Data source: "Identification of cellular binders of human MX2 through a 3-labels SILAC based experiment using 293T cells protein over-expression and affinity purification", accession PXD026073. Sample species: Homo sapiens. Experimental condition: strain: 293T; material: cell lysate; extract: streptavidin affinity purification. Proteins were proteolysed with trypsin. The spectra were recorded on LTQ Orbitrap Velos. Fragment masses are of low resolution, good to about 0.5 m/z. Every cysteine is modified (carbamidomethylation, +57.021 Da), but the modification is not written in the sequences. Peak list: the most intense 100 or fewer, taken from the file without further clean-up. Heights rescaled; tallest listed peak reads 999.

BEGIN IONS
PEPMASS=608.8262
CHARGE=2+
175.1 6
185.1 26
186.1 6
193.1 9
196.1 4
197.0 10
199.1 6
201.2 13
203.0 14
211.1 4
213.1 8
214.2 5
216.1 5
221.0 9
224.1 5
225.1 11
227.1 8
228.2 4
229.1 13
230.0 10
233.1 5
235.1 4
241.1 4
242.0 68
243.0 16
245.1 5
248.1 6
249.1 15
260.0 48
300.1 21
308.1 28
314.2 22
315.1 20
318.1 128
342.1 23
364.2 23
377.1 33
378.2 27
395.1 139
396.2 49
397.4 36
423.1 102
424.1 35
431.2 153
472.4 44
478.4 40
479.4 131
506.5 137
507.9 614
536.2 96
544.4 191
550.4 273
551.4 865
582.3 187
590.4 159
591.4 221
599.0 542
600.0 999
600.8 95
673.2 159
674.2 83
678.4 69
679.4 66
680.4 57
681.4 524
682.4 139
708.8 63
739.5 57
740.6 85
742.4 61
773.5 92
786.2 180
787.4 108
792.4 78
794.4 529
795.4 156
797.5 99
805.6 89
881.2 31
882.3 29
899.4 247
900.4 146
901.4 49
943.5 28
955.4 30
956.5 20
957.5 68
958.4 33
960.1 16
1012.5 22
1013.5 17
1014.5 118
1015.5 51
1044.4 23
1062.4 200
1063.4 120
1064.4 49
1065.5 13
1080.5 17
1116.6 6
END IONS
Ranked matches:
1. DSGYLHLLYK(+8.01) - very strong, 99%
Theoretical neutral mass: 1215.6379 Da
Error: -0.1 ppm
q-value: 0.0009
Protein's organism: Homo sapiens
Neutral mass: 1215.638 Da
Residues the ladder does not order: none
What each peak is:
precursor-18^2+	600.0
y9^2+	551.4
y8^2+	507.9
y6	794.4
y5	681.4
b8	899.4
b9	1062.4
y4	544.4
b7	786.2
b6	673.2
y6 isotope	795.4
y3	431.2
b8 isotope	900.4
y5 isotope	682.4
a4	395.1
y7^2+	479.4
y2	318.1
b9 isotope	1063.4
y8	1014.5
b7 isotope	787.4
b4	423.1
b5	536.2
b6 isotope	674.2
b3-18	242.0
y7	957.5
y8 isotope	1015.5
b3	260.0
b4 isotope	424.1
y7 isotope	958.4
b2-18	185.1
b9-18	1044.4
y2-18	300.1